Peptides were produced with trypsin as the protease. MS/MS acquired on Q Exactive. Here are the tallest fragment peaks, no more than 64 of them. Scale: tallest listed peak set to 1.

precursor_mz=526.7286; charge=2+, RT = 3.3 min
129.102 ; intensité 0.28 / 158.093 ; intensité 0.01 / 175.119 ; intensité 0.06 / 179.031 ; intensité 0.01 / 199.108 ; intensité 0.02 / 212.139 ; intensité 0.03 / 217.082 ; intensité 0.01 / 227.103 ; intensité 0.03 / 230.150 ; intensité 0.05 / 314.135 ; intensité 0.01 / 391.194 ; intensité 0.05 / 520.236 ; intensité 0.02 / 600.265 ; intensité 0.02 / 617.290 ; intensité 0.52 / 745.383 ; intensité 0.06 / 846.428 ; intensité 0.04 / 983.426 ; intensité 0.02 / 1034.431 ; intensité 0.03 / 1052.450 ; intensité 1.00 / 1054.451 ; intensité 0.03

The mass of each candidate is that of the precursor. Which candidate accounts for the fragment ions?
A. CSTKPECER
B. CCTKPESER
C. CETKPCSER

Choice B (CCTKPESER). b and y ions that find a matching peak: 1 for A, 6 for B and 2 for C.

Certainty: near certain, 99%
Peak identities: y1 175.12, y3 391.19, y4 520.24, y5 617.29, y6 745.38, y7 846.43, y1-NH3 158.09, y5-NH3 600.27, a2 179.03, parent 1052.45, int PES 314.14